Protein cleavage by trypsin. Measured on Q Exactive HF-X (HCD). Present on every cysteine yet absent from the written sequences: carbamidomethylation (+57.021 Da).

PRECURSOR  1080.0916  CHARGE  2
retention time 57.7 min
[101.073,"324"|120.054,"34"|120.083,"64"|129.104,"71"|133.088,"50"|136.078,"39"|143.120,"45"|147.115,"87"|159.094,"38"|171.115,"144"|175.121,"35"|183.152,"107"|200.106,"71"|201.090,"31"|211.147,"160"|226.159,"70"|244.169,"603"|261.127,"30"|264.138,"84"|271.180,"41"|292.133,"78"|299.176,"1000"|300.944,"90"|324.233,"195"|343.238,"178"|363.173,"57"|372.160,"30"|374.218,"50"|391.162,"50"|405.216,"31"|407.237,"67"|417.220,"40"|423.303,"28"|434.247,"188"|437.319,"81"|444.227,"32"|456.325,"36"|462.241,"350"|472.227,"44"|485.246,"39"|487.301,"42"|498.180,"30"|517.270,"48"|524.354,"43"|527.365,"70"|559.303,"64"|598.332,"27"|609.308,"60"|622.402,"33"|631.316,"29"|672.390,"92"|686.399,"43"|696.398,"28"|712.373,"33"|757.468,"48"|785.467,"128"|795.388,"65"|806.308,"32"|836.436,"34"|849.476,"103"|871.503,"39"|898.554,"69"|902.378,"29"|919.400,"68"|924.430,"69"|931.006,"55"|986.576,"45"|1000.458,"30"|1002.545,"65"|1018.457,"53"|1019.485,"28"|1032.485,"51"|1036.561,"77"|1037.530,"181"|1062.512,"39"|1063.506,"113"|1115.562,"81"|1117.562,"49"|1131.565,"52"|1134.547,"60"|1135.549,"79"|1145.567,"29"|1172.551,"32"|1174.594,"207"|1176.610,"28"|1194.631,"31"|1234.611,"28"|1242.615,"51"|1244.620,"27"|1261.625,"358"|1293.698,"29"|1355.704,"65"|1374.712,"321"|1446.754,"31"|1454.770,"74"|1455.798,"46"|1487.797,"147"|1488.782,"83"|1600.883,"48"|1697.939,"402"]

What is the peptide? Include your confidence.
VAQYPIILSGDMNTEAIVPK
Estimated confidence: 99%

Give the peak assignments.
147.12 = y1; 244.17 = y2; 343.24 = y3; 456.33 = y4; 527.37 = y5; 871.50 = y8; 1002.55 = y9; 1117.56 = y10; 1174.59 = y11; 1261.63 = y12; 631.32 = y12(2+); 1374.71 = y13; 1487.80 = y14; 1600.88 = y15; 1697.94 = y16; 849.48 = y16(2+); 931.01 = y17(2+); 171.12 = b2; 299.18 = b3; 462.24 = b4; 785.47 = b7; 898.55 = b8; 129.10 = y1-18; 226.16 = y2-18; 444.23 = b4-18; 143.12 = a2; 271.18 = a3; 434.25 = a4; 757.47 = a7; 183.15 = internal PI-28; 200.11 = internal AQ; 201.09 = internal EA; 211.15 = internal PI; 261.13 = internal YP; 264.14 = internal QY-28; 292.13 = internal QY; 324.23 = internal PII; 363.17 = internal AQY; 437.32 = internal PIIL; 487.30 = internal YPII; 524.35 = internal PIILS; 101.07 = imm(Q); 136.08 = imm(Y)

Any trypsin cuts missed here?
Missed sites: 0.

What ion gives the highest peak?
The ion b3 accounts for m/z 299.176: the first 3 residues (VAQ), charge 1+.